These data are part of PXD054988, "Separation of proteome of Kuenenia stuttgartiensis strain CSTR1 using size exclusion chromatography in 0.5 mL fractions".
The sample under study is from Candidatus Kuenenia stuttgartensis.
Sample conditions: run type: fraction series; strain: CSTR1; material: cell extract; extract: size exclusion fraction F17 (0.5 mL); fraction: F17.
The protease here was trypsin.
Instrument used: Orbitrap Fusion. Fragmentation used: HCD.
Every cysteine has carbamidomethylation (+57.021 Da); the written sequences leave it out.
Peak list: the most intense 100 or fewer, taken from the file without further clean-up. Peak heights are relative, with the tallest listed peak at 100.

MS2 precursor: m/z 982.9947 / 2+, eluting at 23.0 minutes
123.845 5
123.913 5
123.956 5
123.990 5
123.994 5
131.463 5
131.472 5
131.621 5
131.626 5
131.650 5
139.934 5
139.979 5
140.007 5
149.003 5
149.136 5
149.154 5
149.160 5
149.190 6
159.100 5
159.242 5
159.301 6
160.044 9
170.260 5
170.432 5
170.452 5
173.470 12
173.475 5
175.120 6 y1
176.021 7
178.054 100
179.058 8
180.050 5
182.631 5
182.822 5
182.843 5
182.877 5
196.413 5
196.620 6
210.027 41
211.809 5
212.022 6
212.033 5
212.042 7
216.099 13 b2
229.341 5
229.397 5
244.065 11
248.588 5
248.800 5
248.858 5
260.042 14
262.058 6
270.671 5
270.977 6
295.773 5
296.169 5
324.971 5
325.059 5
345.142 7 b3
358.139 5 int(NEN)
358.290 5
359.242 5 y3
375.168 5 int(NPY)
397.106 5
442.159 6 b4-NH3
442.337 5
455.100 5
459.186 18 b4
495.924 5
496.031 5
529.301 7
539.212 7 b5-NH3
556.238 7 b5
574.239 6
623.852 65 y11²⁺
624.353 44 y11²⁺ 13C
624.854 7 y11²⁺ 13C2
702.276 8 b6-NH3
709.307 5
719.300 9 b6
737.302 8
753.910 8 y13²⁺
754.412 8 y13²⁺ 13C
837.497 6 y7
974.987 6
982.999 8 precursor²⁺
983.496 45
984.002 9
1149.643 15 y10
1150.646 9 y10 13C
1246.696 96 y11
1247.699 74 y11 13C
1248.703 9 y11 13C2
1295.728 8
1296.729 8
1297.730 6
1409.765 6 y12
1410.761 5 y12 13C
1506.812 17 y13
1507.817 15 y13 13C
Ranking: {"TNENPYPPSQHVLEAIR": 0.99}
PTMs: none; Molecular formula: C86H133N25O28; Intensity explained: 45%; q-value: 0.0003; Source protein: Histidinol-phosphate aminotransferase (hisC, A0A2C9CC12); Protein positions: 30-46; Neutral mass: 1963.975 Da; Peptide ends: one end was not made by the enzyme; Stretches of unproven order: T1-N2, P8-Q10, H11-E14, A15-I16